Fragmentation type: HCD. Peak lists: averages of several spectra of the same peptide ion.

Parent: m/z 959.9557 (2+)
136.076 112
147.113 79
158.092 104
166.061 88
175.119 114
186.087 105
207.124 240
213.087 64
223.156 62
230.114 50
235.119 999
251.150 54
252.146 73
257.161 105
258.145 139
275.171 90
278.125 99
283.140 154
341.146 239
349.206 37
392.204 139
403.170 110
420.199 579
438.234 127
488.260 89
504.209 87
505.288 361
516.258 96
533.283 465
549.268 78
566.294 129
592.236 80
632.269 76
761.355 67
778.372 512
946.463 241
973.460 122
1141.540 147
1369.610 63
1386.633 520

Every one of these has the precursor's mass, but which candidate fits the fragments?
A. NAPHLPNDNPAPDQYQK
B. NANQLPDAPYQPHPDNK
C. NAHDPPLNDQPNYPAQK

A
For the b and y ions, the match counts are 12 for A, 2 for B and 4 for C.

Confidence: 0.99
Annotation: {"immonium Y": 136.076, "y1": 147.113, "a2": 158.092, "b2": 186.087, "internal PH-CO": 207.124, "internal PD": 213.087, "internal HL-CO": 223.156, "internal PH": 235.119, "internal HL": 251.150, "y2-H2O": 257.161, "y2-NH3": 258.145, "y2": 275.171, "b3": 283.140, "internal PDQ": 341.146, "a4": 392.204, "b4-NH3": 403.170, "b4": 420.199, "y3": 438.234, "internal PDQY": 504.209, "a5": 505.288, "b5-NH3": 516.258, "b5": 533.283, "y4-NH3": 549.268, "y4": 566.294, "internal PDQYQ": 632.269, "y6": 778.372, "y8": 946.463, "b11": 1141.540, "y12-NH3": 1369.610, "y12": 1386.633}